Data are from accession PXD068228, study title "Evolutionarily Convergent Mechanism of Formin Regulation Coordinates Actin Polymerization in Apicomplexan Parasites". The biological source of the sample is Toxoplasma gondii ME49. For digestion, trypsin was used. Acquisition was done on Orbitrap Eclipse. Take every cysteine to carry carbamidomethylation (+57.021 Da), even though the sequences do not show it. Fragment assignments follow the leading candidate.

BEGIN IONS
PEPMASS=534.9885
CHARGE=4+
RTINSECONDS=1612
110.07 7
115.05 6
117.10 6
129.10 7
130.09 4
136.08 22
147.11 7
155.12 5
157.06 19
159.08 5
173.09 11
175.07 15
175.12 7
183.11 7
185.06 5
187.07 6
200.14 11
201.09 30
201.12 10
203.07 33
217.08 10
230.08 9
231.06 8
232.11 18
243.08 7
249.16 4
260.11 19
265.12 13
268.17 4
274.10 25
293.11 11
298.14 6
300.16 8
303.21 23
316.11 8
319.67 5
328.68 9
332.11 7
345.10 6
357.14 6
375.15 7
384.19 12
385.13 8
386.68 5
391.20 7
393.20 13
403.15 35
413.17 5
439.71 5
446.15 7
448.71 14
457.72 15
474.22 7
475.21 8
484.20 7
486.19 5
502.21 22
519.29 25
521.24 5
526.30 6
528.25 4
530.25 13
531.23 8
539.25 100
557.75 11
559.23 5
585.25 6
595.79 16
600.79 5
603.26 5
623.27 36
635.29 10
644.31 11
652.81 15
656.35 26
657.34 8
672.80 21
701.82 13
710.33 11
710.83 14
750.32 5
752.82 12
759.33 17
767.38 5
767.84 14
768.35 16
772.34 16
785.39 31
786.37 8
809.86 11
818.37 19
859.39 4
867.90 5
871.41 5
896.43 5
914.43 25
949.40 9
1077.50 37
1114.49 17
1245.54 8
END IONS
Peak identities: 147.11 [y1+ +K] | 303.21 [y2+ +R] | 519.29 [y4+ +TD] | 656.35 [y5+ +H] | 328.68 [y5++] | 785.39 [y6+ +E] | 393.20 [y6++] | 914.43 [y7+ +E] | 457.72 [y7++] | 1077.50 [y8+ +Y] | 539.25 [y8++] | 595.79 [y9++ +I] | 652.81 [y10++ +N] | 710.33 [y11++ +D] | 767.84 [y12++ +D] | 818.37 [y13++ +T] | 867.90 [y14++ +V] | 203.07 [b2+ +SD] | 274.10 [b3+ +A] | 403.15 [b4+ +E] | 502.21 [b5+ +V] | 603.26 [b6+ +T] | 129.10 [y1-H2O+] | 130.09 [y1-NH3+] | 319.67 [y5-H2O++] | 767.38 [y6-H2O+] | 384.19 [y6-H2O++] | 896.43 [y7-H2O+] | 448.71 [y7-H2O++] | 530.25 [y8-H2O++] | 644.31 [y10-NH3++] | 701.82 [y11-NH3++] | 759.33 [y12-NH3++] | 809.86 [y13-NH3++] | 859.39 [y14-NH3++] | 185.06 [b2-H2O+] | 385.13 [b4-H2O+] | 484.20 [b5-H2O+] | 585.25 [b6-H2O+] | 175.07 [a2+] | 159.08 [internal-DA-CO] | 173.09 [internal-AE-CO] | 183.11 [internal-VT-H2O] | 187.07 [internal-DA] | 201.09 [internal-AE] | 201.12 [internal-VT] | 217.08 [internal-TD] | 230.08 [internal-DN] | 231.06 [internal-DD] | 265.12 [internal-YE-CO] | 293.11 [internal-YE] | 300.16 [internal-AEV] | 316.11 [internal-DAE] | 332.11 [internal-TDD] | 345.10 [internal-DDN] | 391.20 [internal-NIY] | 446.15 [internal-TDDN] | 110.07 [imm. H] | 136.08 [imm. Y] | 710.83 [y11++ isotope] | 768.35 [y12++ isotope]
Top hit: SDAEVTDDNIYEEHTDRK
Conf.: 0.99
Chemical formula: C87H133N25O38
Monoisotopic mass: 2135.9243 Da
Matched intensity: 71%
Backbone bonds with an ion: 15 of 17
Protein: Dense granule protein 7 (GRA7, O00933)
Neutral mass: 2135.925 Da